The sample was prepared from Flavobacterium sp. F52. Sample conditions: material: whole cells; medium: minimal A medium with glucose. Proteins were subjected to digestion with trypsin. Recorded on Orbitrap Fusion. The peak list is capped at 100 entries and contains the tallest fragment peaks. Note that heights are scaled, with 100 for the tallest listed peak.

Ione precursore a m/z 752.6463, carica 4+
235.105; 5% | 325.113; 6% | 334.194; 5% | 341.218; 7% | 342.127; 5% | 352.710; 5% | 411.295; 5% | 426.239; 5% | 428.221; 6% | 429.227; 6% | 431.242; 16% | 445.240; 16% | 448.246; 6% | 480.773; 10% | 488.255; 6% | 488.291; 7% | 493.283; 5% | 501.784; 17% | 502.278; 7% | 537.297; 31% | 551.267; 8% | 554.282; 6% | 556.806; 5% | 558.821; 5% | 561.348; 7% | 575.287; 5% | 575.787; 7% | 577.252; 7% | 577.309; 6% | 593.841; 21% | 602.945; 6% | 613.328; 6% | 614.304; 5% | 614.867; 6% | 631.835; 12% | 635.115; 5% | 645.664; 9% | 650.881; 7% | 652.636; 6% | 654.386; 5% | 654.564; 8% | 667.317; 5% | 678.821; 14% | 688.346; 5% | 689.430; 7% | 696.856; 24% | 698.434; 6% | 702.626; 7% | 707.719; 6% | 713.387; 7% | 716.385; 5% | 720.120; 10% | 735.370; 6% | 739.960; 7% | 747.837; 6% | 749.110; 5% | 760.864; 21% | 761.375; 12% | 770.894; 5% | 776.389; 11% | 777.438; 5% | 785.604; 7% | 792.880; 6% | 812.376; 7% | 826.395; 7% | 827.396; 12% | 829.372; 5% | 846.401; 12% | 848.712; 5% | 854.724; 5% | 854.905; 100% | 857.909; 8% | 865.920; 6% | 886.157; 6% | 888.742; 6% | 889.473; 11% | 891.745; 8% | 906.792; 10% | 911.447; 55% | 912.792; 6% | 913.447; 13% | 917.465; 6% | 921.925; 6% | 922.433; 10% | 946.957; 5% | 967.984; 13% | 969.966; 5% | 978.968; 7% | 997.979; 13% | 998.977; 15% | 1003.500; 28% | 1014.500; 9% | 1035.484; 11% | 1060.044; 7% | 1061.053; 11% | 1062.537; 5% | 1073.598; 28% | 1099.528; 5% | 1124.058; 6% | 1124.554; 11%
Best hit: YKQLQDIIAILGMEELSEEDKLSVSR, 99%
Intensity explained: 45% | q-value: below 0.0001 | From protein: ATP synthase subunit beta (atpD, A0AAI8GB24) | Residues: 407-432 | Residues whose order the peaks leave open: Y1-D6, E18-D20, K21-L22, S23-R26
What each peak is: 411.295 is int(IIAI) | 445.240 is b7++ | 448.246 is y4 | 501.784 is b8++ | 537.297 is b9++ | 551.267 is y14+++ | 575.287 is y10++ | 575.787 is y10++ isotope | 593.841 is b10++ | 631.835 is y11++ | 645.664 is y17+++ | 689.430 is y6 | 760.864 is y13++ | 776.389 is b6 | 826.395 is y14++ | 846.401 is y15-NH3++ | 854.905 is y15++ | 889.473 is b7 | 911.447 is y16++ | 967.984 is y17++ | 1003.500 is y18++ | 1060.044 is y19++ | 1062.537 is y9 | 1073.598 is b9